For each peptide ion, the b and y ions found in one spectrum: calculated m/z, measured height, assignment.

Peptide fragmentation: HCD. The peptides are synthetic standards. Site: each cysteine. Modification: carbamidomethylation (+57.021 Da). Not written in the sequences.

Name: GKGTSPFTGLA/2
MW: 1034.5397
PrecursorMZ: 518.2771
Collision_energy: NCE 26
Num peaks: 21
186.124 5 b2
203.139 13 y2
243.145 1 b3
260.160 5 y3
264.642 1 b6++
338.177 1 b7++
344.193 4 b4
361.208 5 y4
388.701 2 b8++
417.211 16 b9++
431.225 11 b5
473.753 12 b10++
508.277 1 y5
528.278 1 b6
605.329 13 y6
675.346 10 b7
692.361 3 y7
776.394 15 b8
833.415 100 b9
850.430 1 y9
946.499 16 b10

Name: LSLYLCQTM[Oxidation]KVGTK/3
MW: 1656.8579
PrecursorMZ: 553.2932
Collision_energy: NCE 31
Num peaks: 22
147.113 54 y1
201.123 70 b2
248.160 8 y2
305.182 37 y3
314.207 4 b3
340.194 3 y6++
404.250 17 y4
454.747 4 y8++
477.271 8 b4
532.345 7 y5
534.762 57 y9++
591.305 73 y10++
672.836 100 y11++
679.381 9 y6
729.378 85 y12++
772.894 92 y13++
780.428 18 y7
908.487 16 y8
979.492 3 b8
1068.518 33 y9
1181.602 18 y10
1344.665 3 y11

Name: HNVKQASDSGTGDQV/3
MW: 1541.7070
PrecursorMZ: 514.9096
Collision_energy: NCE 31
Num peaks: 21
118.086 29 y1
246.145 4 y2
252.109 25 b2
304.169 3 b5++
339.688 5 b6++
351.178 16 b3
440.717 7 b8++
479.272 7 b4
484.233 8 b9++
512.744 13 b10++
563.268 18 b11++
591.779 17 b12++
607.331 4 b5
649.292 100 b13++
678.368 6 b6
713.321 9 b14++
765.400 6 b7
880.427 10 b8
967.459 4 b9
1024.481 4 b10
1297.577 3 b13

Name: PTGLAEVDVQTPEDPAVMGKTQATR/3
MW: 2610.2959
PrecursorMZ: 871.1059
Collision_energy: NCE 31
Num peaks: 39
175.119 10 y1
199.108 20 b2
256.129 32 b3
347.204 7 y3
369.213 33 b4
440.250 23 b5
446.737 10 y8++
475.262 7 y4
496.271 9 y9++
569.293 41 b6
576.310 21 y5
580.316 100 y11++
637.830 17 y12++
668.361 31 b7
704.405 10 y6
750.877 75 y14++
761.426 61 y7
783.388 51 b8
801.401 31 y15++
865.431 33 y16++
882.457 20 b9
892.467 74 y8
914.965 16 y17++
972.478 26 y18++
991.535 23 y9
1010.515 20 b10
1022.012 19 y19++
1062.572 13 y10
1086.534 11 y20++
1111.563 20 b11
1122.052 11 y21++
1159.625 99 y11
1207.105 7 y23++
1257.629 6 y24++
1274.652 17 y12
1403.695 6 y13
1452.685 11 b14
1500.748 62 y14
1601.795 11 y15

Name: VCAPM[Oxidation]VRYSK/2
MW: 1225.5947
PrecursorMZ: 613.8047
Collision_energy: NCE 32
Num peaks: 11
147.113 16 y1
234.145 3 y2
260.106 63 b2
331.143 20 b3
448.737 43 y7++
484.255 28 y8++
553.309 11 y4
564.270 36 y9++
799.413 4 y6
896.466 100 y7
967.503 65 y8

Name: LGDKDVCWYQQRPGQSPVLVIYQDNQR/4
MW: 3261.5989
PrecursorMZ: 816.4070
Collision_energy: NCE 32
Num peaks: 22
171.113 13 b2
175.119 36 y1
286.140 10 b3
303.178 9 y2
412.188 10 y6++
417.220 53 y3
529.262 7 b5
532.247 60 y4
628.330 15 b6
640.300 7 b16+++
660.306 49 y5
775.364 22 b12++
788.361 8 b7
823.369 100 y6
916.431 11 b15++
936.453 52 y7
959.947 33 b16++
1035.522 23 y8
1058.007 34 b18++
1114.549 26 b19++
1148.606 9 y9
1164.084 9 b20++

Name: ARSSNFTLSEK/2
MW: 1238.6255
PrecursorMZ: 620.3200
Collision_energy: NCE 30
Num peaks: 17
147.113 82 y1
228.146 7 b2
276.155 44 y2
363.187 85 y3
382.688 16 b7++
439.230 5 b8++
476.271 27 y4
482.746 14 b9++
516.253 16 b5
577.319 14 y5
663.321 32 b6
724.388 5 y6
764.369 63 b7
877.453 77 b8
964.485 69 b9
1012.495 24 y9
1093.527 100 b10

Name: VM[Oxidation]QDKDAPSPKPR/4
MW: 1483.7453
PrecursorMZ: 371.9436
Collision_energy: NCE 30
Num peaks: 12
175.119 17 y1
249.163 42 y4++
272.172 84 y2
341.206 36 y6++
376.724 28 y7++
400.267 27 y3
434.238 27 y8++
462.566 29 y12+++
497.319 100 y4
555.799 13 y10++
584.352 23 y5
681.404 20 y6

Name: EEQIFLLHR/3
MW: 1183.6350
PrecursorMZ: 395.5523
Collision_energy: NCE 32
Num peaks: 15
156.593 6 y2++
175.119 45 y1
213.135 7 y3++
259.092 2 b2
269.677 12 y4++
312.178 66 y2
343.211 21 y5++
387.151 8 b3
399.753 2 y6++
425.262 100 y3
500.235 3 b4
538.346 67 y4
647.304 1 b5
685.414 50 y5
798.498 5 y6

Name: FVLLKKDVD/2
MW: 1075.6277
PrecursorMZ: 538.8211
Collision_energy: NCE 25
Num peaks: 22
134.045 2 y1
233.113 10 y2
247.144 85 b2
302.669 1 y5++
348.140 1 y3
359.211 1 y6++
360.228 27 b3
365.255 1 b6++
415.753 100 y7++
422.768 5 b7++
465.287 27 y8++
472.302 35 b8++
473.312 5 b4
476.235 12 y4
601.407 1 b5
604.330 21 y5
717.414 24 y6
729.502 2 b6
830.498 54 y7
844.529 5 b7
929.567 2 y8
943.598 1 b8

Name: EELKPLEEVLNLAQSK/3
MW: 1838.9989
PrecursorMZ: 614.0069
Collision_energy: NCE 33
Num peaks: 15
147.113 21 y1
234.145 19 y2
259.092 19 b2
362.203 22 y3
372.177 9 b3
387.229 7 y7++
433.241 50 y4
546.325 42 y5
597.324 11 b5
660.367 100 y6
710.408 11 b6
773.452 72 y7
872.520 14 y8
968.494 36 b8
1067.562 24 b9

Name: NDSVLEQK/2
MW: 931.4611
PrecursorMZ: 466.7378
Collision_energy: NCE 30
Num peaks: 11
147.113 78 y1
230.077 61 b2
259.153 7 y4++
275.171 41 y2
317.109 12 b3
404.214 29 y3
416.178 2 b4
517.298 100 y4
616.366 44 y5
703.398 84 y6
818.425 26 y7